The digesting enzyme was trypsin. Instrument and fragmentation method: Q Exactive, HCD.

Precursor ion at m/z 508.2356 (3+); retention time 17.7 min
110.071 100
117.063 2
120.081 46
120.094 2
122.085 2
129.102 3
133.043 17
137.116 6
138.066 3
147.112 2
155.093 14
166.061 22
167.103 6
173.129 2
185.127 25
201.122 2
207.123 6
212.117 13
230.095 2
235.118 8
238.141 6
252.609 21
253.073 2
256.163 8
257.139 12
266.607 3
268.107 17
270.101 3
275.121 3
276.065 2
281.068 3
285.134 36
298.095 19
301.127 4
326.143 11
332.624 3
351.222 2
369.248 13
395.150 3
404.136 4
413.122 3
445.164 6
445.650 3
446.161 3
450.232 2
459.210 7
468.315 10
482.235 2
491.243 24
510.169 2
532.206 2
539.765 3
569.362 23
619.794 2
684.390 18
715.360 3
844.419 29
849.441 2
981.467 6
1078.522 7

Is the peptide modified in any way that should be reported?
Yes, the peptide carries carbamidomethylation on C3, carbamidomethylation on C6 and a heavy SILAC label on R12.

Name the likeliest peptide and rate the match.
FHC(cam)PHC(cam)DTVIAR(+10)
How sure: 0.99
Alternatives: none

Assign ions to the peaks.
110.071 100 H immonium
117.063 2 n/a
120.081 46 F immonium
120.094 2 n/a
122.085 2 n/a
129.102 3 n/a
133.043 17 C(cam) immonium
137.116 6 n/a
138.066 3 n/a
147.112 2 n/a
155.093 14 n/a
166.061 22 n/a
167.103 6 n/a
173.129 2 TV-CO internal
185.127 25 y1
201.122 2 TV internal
207.123 6 PH-CO internal
212.117 13 n/a
230.095 2 n/a
235.118 8 PH internal
238.141 6 n/a
252.609 21 n/a
253.073 2 n/a
256.163 8 y2
257.139 12 a2
266.607 3 n/a
268.107 17 n/a
270.101 3 HC(cam)-CO internal
275.121 3 n/a
276.065 2 C(cam)D internal
281.068 3 n/a
285.134 36 b2
298.095 19 HC(cam) internal
301.127 4 n/a
326.143 11 n/a
332.624 3 n/a
351.222 2 n/a
369.248 13 y3
395.150 3 HC(cam)P internal
404.136 4 n/a
413.122 3 HC(cam)D internal
445.164 6 b3
445.650 3 n/a
446.161 3 n/a
450.232 2 n/a
459.210 7 y11³⁺
468.315 10 y4
482.235 2 y8-H2O²⁺
491.243 24 y8²⁺
510.169 2 n/a
532.206 2 HC(cam)PH internal
539.765 3 y9²⁺
569.362 23 y5
619.794 2 n/a
684.390 18 y6
715.360 3 n/a
844.419 29 y7
849.441 2 n/a
981.467 6 y8
1078.522 7 y9